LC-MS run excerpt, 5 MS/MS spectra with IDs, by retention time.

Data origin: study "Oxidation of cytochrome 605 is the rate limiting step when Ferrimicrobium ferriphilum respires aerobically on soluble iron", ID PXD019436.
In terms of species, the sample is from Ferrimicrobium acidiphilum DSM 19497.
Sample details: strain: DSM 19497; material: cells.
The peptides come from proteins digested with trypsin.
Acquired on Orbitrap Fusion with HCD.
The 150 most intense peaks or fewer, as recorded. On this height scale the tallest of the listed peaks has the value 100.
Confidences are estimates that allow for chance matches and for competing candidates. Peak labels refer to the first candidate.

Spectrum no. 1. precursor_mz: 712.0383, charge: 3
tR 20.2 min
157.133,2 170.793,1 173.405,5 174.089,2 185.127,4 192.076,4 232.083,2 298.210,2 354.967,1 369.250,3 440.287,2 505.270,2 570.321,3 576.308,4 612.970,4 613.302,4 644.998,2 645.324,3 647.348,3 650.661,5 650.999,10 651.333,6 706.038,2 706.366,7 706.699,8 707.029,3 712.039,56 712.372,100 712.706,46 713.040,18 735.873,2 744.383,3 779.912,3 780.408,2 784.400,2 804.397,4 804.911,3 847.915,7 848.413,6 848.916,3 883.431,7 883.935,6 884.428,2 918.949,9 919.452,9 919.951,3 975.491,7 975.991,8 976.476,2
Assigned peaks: 505.270 [y5]; 576.308 [y6]; 647.348 [y7]; 784.400 [y8]; 570.321 [y11(2+)]; 735.873 [y14(2+)]; 804.397 [y15(2+)]; 847.915 [y16(2+)]; 883.431 [y17(2+)]; 918.949 [y18(2+)]; 612.970 [y18(3+)]; 975.491 [y19(2+)]; 650.661 [y19(3+)]; 185.127 [b2]; 298.210 [b3]; 369.250 [b4]; 440.287 [b5]; 744.383 [b14(2+)]; 779.912 [b15(2+)]; 157.133 [a2]; 706.038 [p-H2O(3+)]; 706.366 [p-NH3(3+)]; 712.039 [p(3+)]; 613.302 [y18(3+) iso1]; 650.999 [y19(3+) iso1]; 651.333 [y19(3+) iso2]; 706.699 [p-NH3(3+) iso1]; 707.029 [p-NH3(3+) iso2]; 712.372 [p(3+) iso1]; 712.706 [p(3+) iso2]; 713.040 [p(3+) iso3]; 780.408 [b15(2+) iso1]; 848.413 [y16(2+) iso1]; 848.916 [y16(2+) iso2]; 883.935 [y17(2+) iso1]; 919.452 [y18(2+) iso1]; 919.951 [y18(2+) iso2]; 975.991 [y19(2+) iso1]
Likeliest peptide: AIIAASHDTDKINHAASTAAR, very high

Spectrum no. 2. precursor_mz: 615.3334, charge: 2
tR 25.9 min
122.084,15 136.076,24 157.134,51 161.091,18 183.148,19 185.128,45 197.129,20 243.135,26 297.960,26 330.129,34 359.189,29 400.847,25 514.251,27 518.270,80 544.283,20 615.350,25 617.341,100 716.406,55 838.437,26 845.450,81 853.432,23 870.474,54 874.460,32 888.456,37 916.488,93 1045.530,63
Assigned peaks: 716.406 [y6]; 845.450 [y7]; 1045.530 [y9]; 185.128 [b2]; 514.251 [b5]; 157.134 [a2]; 330.129 [internal AEE]
Likeliest peptide: LAAEEKADRAR, high

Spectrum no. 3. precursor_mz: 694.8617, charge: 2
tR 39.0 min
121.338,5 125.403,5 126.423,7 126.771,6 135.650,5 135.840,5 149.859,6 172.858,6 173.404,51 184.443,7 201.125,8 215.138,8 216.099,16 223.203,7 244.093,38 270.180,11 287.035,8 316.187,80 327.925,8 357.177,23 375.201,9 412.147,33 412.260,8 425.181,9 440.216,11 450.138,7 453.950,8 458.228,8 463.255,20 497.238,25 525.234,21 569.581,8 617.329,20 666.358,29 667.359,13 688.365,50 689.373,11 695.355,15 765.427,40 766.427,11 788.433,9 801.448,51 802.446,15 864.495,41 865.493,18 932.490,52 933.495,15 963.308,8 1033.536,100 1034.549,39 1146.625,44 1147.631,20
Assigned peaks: 666.358 [y6]; 765.427 [y7]; 864.495 [y8]; 412.147 [b5]; 525.234 [b6]; 497.238 [a6]; 667.359 [y6 iso1]; 766.427 [y7 iso1]; 865.493 [y8 iso1]
Likeliest peptide: (pyro)-QDAGGIVVFSGTVR, high
Probably co-isolated: NELTMIAEIAER, charge 2, m/z 695.36; its peaks: 244.093 [b2]; 357.177 [b3]; 375.201 [y3]; 458.228 [b4]; 617.329 [y5]; 688.365 [y6]; 801.448 [y7]; 932.490 [y8]; 1033.536 [y9]; 1146.625 [y10]

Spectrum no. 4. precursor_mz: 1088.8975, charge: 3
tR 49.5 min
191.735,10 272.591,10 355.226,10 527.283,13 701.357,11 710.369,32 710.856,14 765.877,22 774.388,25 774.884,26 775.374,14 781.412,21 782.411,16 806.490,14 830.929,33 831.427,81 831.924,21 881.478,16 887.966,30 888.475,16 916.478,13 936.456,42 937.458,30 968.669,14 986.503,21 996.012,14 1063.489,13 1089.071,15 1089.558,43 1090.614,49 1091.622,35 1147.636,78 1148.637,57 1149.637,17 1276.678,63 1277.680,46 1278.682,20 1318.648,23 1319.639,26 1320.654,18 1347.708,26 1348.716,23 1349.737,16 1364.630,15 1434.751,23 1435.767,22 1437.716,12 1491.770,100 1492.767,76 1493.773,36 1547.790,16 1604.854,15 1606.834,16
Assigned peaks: 710.369 [y6]; 781.412 [y7]; 1090.614 [y10]; 1147.636 [y11]; 1276.678 [y12]; 1347.708 [y13]; 1434.751 [y14]; 1491.770 [y15]; 1604.854 [y16]; 936.456 [b9]; 1318.648 [b12]; 774.388 [b14(2+)]; 830.929 [b15(2+)]; 701.357 [b13-H2O(2+)]; 765.877 [b14-NH3(2+)]; 986.503 [b19-NH3(2+)]; 774.884 [b14(2+) iso1]; 782.411 [y7 iso1]; 937.458 [b9 iso1]; 1091.622 [y10 iso1]; 1148.637 [y11 iso1]; 1149.637 [y11 iso2]; 1277.680 [y12 iso1]; 1278.682 [y12 iso2]; 1348.716 [y13 iso1]; 1435.767 [y14 iso1]; 1492.767 [y15 iso1]; 1493.773 [y15 iso2]
Likeliest peptide: LHPGETTEAPWVTQLLGSAEGPIVATTDFVK, high

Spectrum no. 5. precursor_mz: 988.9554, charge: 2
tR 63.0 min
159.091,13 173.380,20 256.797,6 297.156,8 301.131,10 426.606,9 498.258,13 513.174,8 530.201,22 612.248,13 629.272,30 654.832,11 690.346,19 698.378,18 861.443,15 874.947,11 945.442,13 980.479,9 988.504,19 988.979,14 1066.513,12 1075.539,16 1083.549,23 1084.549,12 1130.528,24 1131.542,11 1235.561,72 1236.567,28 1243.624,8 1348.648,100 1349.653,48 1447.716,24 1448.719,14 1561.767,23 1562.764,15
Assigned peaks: 498.258 [y4]; 698.378 [y6]; 861.443 [y7]; 1075.539 [y9]; 1235.561 [y10]; 1348.648 [y11]; 1447.716 [y12]; 1561.767 [y13]; 530.201 [b4]; 629.272 [b5]; 513.174 [b4-NH3]; 612.248 [b5-NH3]; 301.131 [internal NW]; 159.091 [imm W]; 1236.567 [y10 iso1]; 1349.653 [y11 iso1]; 1448.719 [y12 iso1]; 1562.764 [y13 iso1]
Likeliest peptide: DNWNVIC(cam)DVYSITSYK, very high